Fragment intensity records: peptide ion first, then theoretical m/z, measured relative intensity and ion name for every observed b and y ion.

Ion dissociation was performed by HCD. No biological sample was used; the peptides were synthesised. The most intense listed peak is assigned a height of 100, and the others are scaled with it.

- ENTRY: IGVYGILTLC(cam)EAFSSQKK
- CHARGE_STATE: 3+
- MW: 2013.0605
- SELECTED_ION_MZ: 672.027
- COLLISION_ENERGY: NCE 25
[147.11]=4 "y1"
[171.11]=20 "b2"
[270.18]=24 "b3"
[398.22]=1 "y7^2+"
[433.24]=5 "b4"
[490.27]=4 "b5"
[542.76]=2 "y9^2+"
[577.33]=3 "y5"
[599.30]=3 "y10^2+"
[603.35]=5 "b6"
[649.82]=12 "y11^2+"
[706.37]=29 "y12^2+"
[724.40]=4 "y6"
[762.91]=12 "y13^2+"
[791.42]=77 "y14^2+"
[795.44]=4 "y7"
[872.95]=100 "y15^2+"
[922.48]=28 "y16^2+"
[924.48]=3 "y8"
[951.00]=73 "y17^2+"
[1084.51]=5 "y9"
[1197.59]=3 "y10"
[1298.64]=3 "y11"
//

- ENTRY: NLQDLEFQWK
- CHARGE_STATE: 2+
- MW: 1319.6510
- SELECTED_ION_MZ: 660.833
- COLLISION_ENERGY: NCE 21
[147.11]=9 "y1"
[228.13]=51 "b2"
[333.19]=21 "y2"
[356.19]=24 "b3"
[461.25]=9 "y3"
[471.22]=13 "b4"
[547.27]=37 "y8^2+"
[584.30]=16 "b5"
[603.81]=23 "y9^2+"
[608.32]=29 "y4"
[713.35]=9 "b6"
[737.36]=33 "y5"
[850.45]=17 "y6"
[860.41]=5 "b7"
[965.47]=74 "y7"
[988.47]=7 "b8"
[1093.53]=100 "y8"
[1174.55]=6 "b9"
//

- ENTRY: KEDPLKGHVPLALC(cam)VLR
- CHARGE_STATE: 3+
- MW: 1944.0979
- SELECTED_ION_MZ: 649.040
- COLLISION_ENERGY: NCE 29
[175.12]=33 "y1"
[258.14]=4 "b2"
[288.20]=7 "y2"
[373.17]=20 "b3"
[453.25]=12 "b8^2+"
[471.28]=60 "y8^2+"
[502.78]=61 "b9^2+"
[547.30]=8 "y4"
[583.31]=4 "b5"
[660.39]=12 "y5"
[681.91]=4 "y12^2+"
[711.40]=5 "b6"
[731.42]=33 "y6"
[786.97]=18 "y14^2+"
[844.51]=23 "y7"
[905.48]=9 "b8"
[909.01]=12 "y16^2+"
[941.56]=100 "y8"
[1004.55]=22 "b9"
//

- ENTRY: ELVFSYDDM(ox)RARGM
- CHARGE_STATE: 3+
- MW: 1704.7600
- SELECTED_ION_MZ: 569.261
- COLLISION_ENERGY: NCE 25
[150.06]=7 "y1"
[243.13]=18 "b2"
[342.20]=4 "b3"
[369.18]=8 "y6^2+"
[426.69]=4 "y7^2+"
[484.21]=3 "y8^2+"
[565.74]=16 "y9^2+"
[609.26]=64 "y10^2+"
[682.79]=100 "y11^2+"
[732.32]=52 "y12^2+"
//

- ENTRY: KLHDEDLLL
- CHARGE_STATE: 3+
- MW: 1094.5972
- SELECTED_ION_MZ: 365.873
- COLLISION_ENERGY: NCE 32
[132.10]=100 "y1"
[247.64]=5 "b4^2+"
[312.16]=4 "b5^2+"
[369.67]=45 "b6^2+"
[379.25]=9 "b3"
[494.27]=15 "b4"
[623.31]=13 "b5"
[738.34]=73 "b6"
[851.43]=24 "b7"
//

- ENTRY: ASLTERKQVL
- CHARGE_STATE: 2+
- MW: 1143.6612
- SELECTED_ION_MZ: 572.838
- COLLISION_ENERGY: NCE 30
[132.10]=9 "y1"
[159.08]=20 "b2"
[231.17]=20 "y2"
[272.16]=5 "b3"
[359.23]=5 "y3"
[373.21]=9 "b4"
[386.74]=1 "y6^2+"
[393.73]=2 "b7^2+"
[437.26]=26 "y7^2+"
[457.76]=72 "b8^2+"
[487.32]=5 "y4"
[493.80]=83 "y8^2+"
[502.25]=2 "b5"
[507.29]=100 "b9^2+"
[537.32]=56 "y9^2+"
[643.42]=16 "y5"
[658.35]=9 "b6"
[772.47]=27 "y6"
[786.45]=34 "b7"
[873.52]=68 "y7"
[914.51]=21 "b8"
[986.60]=21 "y8"
[1013.57]=2 "b9"
[1073.63]=3 "y9"
//

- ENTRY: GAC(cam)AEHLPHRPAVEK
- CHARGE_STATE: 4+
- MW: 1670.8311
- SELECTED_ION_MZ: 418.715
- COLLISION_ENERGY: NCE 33
[129.07]=32 "b2"
[147.11]=35 "y1"
[276.16]=10 "y2"
[289.10]=4 "b3"
[311.85]=7 "y8^3+"
[395.23]=17 "y10^3+"
[418.74]=51 "y7^2+"
[461.92]=40 "y12^3+"
[467.27]=87 "y8^2+"
[515.26]=100 "y13^3+"
[523.81]=16 "y9^2+"
[538.94]=6 "y14^3+"
[543.31]=9 "y5"
[592.34]=15 "y10^2+"
[656.86]=14 "y11^2+"
[692.38]=10 "y12^2+"
[836.47]=6 "y7"
[933.53]=24 "y8"
//

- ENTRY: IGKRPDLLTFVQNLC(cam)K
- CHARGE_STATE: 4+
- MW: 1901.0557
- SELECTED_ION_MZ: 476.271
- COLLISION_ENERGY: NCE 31
[147.11]=46 "y1"
[171.11]=10 "b2"
[307.14]=73 "y2"
[331.67]=4 "y5^2+"
[390.74]=6 "b7^2+"
[420.23]=42 "y3"
[447.28]=30 "b8^2+"
[497.81]=77 "b9^2+"
[534.27]=95 "y4"
[571.34]=100 "b10^2+"
[620.87]=13 "b11^2+"
[662.33]=76 "y5"
[667.39]=14 "b6"
[724.38]=4 "y12^2+"
[761.40]=10 "y6"
[780.47]=21 "b7"
[893.56]=26 "b8"
[994.60]=21 "b9"
[1141.67]=11 "b10"
//

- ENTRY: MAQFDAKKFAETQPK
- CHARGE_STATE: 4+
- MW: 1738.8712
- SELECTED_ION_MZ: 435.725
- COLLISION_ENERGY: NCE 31
[147.11]=42 "y1"
[203.08]=10 "b2"
[244.17]=68 "y2"
[331.14]=6 "b3"
[372.22]=4 "y3"
[383.22]=58 "y10^3+"
[410.71]=4 "y7^2+"
[470.59]=11 "y12^3+"
[473.27]=19 "y4"
[474.76]=16 "y8^2+"
[513.27]=10 "y13^3+"
[536.95]=34 "y14^3+"
[538.81]=15 "y9^2+"
[574.33]=30 "y10^2+"
[602.31]=21 "y5"
[631.84]=29 "y11^2+"
[673.35]=27 "y6"
[705.37]=100 "y12^2+"
[769.40]=5 "y13^2+"
[820.42]=26 "y7"
[948.51]=13 "y8"
//

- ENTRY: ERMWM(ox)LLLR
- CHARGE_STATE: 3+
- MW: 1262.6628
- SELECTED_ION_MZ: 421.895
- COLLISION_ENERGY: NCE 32
[175.12]=78 "y1"
[201.15]=2 "y3^2+"
[286.15]=23 "b2"
[288.20]=78 "y2"
[302.14]=4 "b4^2+"
[375.66]=8 "b5^2+"
[401.29]=99 "y3"
[417.19]=26 "b3"
[514.37]=100 "y4"
[603.27]=52 "b4"
[661.41]=6 "y5"
[750.31]=19 "b5"
[863.39]=7 "b6"
//

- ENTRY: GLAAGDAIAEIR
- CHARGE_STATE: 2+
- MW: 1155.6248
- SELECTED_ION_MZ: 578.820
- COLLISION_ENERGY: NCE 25
[171.11]=46 "b2"
[175.12]=6 "y1"
[242.15]=70 "b3"
[288.20]=11 "y2"
[313.19]=22 "b4"
[336.71]=1 "y6^2+"
[370.21]=5 "b5"
[394.22]=1 "y7^2+"
[417.25]=10 "y3"
[422.73]=1 "y8^2+"
[458.25]=6 "y9^2+"
[485.24]=5 "b6"
[488.28]=44 "y4"
[493.77]=25 "y10^2+"
[550.31]=1 "y11^2+"
[556.27]=8 "b7"
[601.37]=28 "y5"
[669.36]=6 "b8"
[672.40]=27 "y6"
[740.39]=2 "b9"
[787.43]=22 "y7"
[844.45]=100 "y8"
[869.44]=1 "b10"
[915.49]=56 "y9"
[982.52]=1 "b11"
[986.53]=33 "y10"
//

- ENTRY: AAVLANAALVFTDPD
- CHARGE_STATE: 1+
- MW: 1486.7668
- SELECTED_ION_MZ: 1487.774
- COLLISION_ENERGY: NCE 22
[611.35]=14 "b7"
[682.39]=16 "b8"
[795.47]=53 "b9"
[894.54]=100 "b10"
[1041.61]=38 "b11"
[1142.66]=14 "b12"
[1257.68]=42 "b13"
//

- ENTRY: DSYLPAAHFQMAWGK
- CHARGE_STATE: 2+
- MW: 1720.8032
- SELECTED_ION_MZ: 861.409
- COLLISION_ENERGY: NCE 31
[147.11]=30 "y1"
[204.13]=34 "y2"
[366.13]=72 "b3"
[390.21]=23 "y3"
[479.21]=8 "b4"
[622.31]=96 "y11^2+"
[678.85]=26 "y12^2+"
[720.35]=6 "y6"
[855.40]=11 "b8"
[867.42]=21 "y7"
[1004.48]=28 "y8"
[1146.55]=21 "y10"
[1243.60]=100 "y11"
//

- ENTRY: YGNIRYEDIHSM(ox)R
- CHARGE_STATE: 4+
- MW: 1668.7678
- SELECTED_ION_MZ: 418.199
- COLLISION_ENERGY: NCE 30
[175.12]=15 "y1"
[205.10]=1 "y3^2+"
[221.09]=9 "b2"
[273.63]=64 "y4^2+"
[322.15]=4 "y2"
[330.17]=77 "y5^2+"
[335.14]=3 "b3"
[387.68]=3 "y6^2+"
[408.19]=1 "y9^3+"
[409.19]=59 "y3"
[445.89]=5 "y10^3+"
[452.20]=1 "y7^2+"
[483.90]=12 "y11^3+"
[502.91]=100 "y12^3+"
[533.73]=5 "y8^2+"
[546.25]=29 "y4"
[604.32]=3 "b5"
[611.79]=3 "y9^2+"
[659.33]=1 "y5"
[668.33]=1 "y10^2+"
[774.36]=3 "y6"
[1011.45]=4 "b8"
//